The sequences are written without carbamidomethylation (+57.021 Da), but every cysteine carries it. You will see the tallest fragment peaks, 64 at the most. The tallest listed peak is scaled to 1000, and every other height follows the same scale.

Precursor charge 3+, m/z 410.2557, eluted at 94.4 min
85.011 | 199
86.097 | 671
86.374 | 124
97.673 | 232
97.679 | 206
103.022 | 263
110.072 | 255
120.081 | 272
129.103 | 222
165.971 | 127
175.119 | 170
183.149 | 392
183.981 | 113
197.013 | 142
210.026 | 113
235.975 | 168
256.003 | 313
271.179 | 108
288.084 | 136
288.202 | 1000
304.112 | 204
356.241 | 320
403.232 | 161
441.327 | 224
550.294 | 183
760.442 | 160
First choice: RAKLPLFDLR
Match confidence: 99%
Modifications: none
Formula: C57H97N17O13
Calculated monoisotopic mass: 1227.7452 Da
Intensity explained: 47%
Bonds covered: 6 of 9
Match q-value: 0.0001
From protein: Uncharacterized protein (LtaPh_2501300, A0A640KIQ6)
Neutral mass: 1227.745 Da
Ion assignments: [(86.097, "immonium L/I"), (120.081, "immonium F"), (175.119, "y1"), (271.179, "y2-NH3"), (288.202, "y2"), (356.241, "b3"), (403.232, "y3"), (550.294, "y4"), (760.442, "y6")]

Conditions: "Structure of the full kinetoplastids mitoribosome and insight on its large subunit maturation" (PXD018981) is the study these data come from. The study covers Leishmania tarentolae and Trypanosoma cruzi cruzi. The sample was digested using trypsin. Data were collected with HCD fragmentation on Q Exactive.